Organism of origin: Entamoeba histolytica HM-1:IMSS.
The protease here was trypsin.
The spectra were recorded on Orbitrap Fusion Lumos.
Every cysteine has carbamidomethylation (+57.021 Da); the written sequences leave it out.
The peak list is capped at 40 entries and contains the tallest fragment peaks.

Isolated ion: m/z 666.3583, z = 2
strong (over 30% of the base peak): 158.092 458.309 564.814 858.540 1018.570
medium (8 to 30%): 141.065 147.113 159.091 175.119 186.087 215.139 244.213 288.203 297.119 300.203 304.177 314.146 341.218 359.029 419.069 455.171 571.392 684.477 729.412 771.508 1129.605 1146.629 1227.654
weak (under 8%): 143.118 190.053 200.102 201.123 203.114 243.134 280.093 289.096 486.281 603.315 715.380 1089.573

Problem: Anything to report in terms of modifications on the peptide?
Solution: Negative.

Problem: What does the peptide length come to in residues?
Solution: It has 12 residues.

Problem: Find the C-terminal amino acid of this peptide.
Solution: Arginine (R).

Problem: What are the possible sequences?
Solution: NAQCSSLIGLIR [99%]

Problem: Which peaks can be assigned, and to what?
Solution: 158.092 = a2, 175.119 = y1, 186.087 = b2, 200.102 = int. AQ, 201.123 = int. SL, 288.203 = y2, 289.096 = int. QC, 297.119 = b3-NH3, 314.146 = b3, 458.309 = y4, 564.814 = y10-H2O++, 571.392 = y5, 684.477 = y6, 771.508 = y7, 858.540 = y8, 1018.570 = y9, 1129.605 = y10-NH3, 1146.629 = y10